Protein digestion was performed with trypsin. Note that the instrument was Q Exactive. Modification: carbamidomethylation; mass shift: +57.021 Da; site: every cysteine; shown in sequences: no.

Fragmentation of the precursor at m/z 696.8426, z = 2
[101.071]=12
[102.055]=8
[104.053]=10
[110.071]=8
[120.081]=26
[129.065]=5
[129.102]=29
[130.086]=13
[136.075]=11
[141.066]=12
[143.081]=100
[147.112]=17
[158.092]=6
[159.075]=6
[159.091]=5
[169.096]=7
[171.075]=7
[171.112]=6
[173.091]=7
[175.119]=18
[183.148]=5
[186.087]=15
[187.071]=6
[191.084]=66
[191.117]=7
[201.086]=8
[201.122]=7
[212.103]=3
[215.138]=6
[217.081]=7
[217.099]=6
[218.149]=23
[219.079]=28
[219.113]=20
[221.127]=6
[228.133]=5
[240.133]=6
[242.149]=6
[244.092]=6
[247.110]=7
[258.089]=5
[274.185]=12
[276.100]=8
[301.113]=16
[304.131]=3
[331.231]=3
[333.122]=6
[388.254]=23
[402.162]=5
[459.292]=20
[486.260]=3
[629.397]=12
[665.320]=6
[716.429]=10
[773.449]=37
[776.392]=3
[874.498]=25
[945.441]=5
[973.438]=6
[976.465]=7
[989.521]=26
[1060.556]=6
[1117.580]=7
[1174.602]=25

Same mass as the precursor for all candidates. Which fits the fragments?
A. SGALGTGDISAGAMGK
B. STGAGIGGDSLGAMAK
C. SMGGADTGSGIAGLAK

The answer is SMGGADTGSGIAGLAK, option C. How many b and y ions does each candidate match? 1 for A, 2 for B and 16 for C.

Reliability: 99%
Fragment matches: y1 = 147.112 | y2 = 218.149 | y3 = 331.231 | y4 = 388.254 | y5 = 459.292 | y7 = 629.397 | y8 = 716.429 | y9 = 773.449 | y10 = 874.498 | y11 = 989.521 | y12 = 1060.556 | y13 = 1117.580 | y14 = 1174.602 | b2 = 219.079 | b3 = 276.100 | b4 = 333.122 | y1-H2O = 129.102 | y1-NH3 = 130.086 | y2-NH3 = 201.122 | y11-H2O++ = 486.260 | b3-H2O = 258.089 | a2 = 191.084 | internal GA-CO = 101.071 | internal GA = 129.065 | internal TG-H2O = 141.066 | internal TG = 159.075 | internal GI = 171.112 | internal GGA = 186.087 | internal AD = 187.071 | internal DT = 217.081 | internal GIA = 242.149 | internal GAD = 244.092 | internal GGAD = 301.113 | immonium M = 104.053